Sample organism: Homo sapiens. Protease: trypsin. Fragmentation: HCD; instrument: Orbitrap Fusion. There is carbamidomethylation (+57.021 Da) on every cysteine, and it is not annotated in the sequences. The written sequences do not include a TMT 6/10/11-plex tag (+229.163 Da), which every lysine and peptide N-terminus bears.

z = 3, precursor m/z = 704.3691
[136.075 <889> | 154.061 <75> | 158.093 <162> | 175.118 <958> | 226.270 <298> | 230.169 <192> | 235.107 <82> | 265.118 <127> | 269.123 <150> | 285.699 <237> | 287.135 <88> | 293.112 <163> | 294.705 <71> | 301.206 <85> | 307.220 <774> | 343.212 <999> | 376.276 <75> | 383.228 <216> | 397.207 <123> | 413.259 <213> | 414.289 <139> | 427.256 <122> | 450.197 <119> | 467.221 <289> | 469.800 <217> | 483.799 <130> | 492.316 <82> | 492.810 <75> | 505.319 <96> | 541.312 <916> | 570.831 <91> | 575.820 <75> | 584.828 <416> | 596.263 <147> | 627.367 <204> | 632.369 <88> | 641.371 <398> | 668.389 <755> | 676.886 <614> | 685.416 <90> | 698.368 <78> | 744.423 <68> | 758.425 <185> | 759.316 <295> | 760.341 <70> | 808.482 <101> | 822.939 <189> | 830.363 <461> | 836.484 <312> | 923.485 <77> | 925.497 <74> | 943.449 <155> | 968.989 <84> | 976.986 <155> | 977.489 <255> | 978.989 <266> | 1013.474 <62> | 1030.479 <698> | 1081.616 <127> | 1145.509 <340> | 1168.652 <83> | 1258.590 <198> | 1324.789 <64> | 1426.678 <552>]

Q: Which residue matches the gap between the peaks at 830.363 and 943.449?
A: A residue mass of 113.084, that of leucine or isoleucine (L/I), matches the observed gap of 113.086.

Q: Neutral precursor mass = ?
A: Subtract 1.00728 from the m/z and multiply the result by 3: 2110.085 Da.

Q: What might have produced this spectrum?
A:
  ALRDPALDSLAYEYER (0.99)

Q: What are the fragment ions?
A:
136.075  immonium Y
158.093  y1-NH3
175.118  y1
230.169  intact tag
235.107  int(AY)
265.118  int(YE-CO)
285.699  b3²⁺
287.135  y2-NH3
293.112  int(YE)
301.206  b1
343.212  b4²⁺
383.228  b5-NH3²⁺
397.207  int(DPAL)
414.289  b2
427.256  b6²⁺
450.197  y3-NH3
467.221  y3
483.799  b7²⁺
541.312  b8²⁺
575.820  b9-H2O²⁺
584.828  b9²⁺
596.263  y4
632.369  b10-H2O²⁺
641.371  b10²⁺
668.389  b4-NH3
676.886  b11²⁺
685.416  b4
698.368  parent-H2O³⁺
758.425  b12²⁺
822.939  b13²⁺
830.363  y6
836.484  b6-NH3
943.449  y7
968.989  b15²⁺
1030.479  y8
1081.616  b8
1145.509  y9
1168.652  b9
1258.590  y10
1426.678  y12

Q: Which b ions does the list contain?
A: b1, b2, b3, b4, b6, b7, b8, b9, b10, b11, b12, b13 and b15.

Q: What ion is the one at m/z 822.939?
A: It is b13²⁺ at m/z 822.939: the first 13 residues (ALRDPALDSLAYE), charge 2+.

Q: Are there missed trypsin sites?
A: Missed cleavages: 1; C-terminal to R3.